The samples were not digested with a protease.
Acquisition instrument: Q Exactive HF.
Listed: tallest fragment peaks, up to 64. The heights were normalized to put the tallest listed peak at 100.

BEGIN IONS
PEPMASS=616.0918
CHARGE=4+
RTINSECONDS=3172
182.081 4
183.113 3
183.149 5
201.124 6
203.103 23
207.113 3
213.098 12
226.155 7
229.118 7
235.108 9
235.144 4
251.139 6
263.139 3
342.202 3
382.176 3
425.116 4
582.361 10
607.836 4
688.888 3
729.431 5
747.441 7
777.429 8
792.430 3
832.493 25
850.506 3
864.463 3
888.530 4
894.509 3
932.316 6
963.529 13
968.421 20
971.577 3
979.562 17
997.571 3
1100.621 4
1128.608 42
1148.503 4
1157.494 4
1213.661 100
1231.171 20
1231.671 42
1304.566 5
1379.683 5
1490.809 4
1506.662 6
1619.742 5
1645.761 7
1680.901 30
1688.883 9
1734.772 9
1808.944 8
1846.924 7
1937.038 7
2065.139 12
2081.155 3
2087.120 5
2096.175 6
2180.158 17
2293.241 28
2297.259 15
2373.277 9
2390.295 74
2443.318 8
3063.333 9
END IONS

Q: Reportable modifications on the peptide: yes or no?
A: No, there is none to report.

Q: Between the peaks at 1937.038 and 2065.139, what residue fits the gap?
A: Gap 128.101: lysine (K), residue mass 128.095.

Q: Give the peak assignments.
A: y2 +HG 213.098 | y8 971.577 | y9 +E 1100.621 | y11 2+ +YI 688.888 | y12 +N 1490.809 | y15 +GNF 1808.944 | y16 +K 1937.038 | y17 +K 2065.139 | y18 +D 2180.158 | y19 +I 2293.241 | y20 +P 2390.295 | y20-NH3 2373.277 | prec 2+ 1231.171 | internal-PIDKK 582.361 | prec 2+ M+1 1231.671

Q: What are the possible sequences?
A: APIDKKGNFNYIEFTRILKHG - high

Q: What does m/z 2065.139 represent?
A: mz=2065.139; ion=y17; description=the last 17 residues (KKGNFNYIEFTRILKHG), charge 1+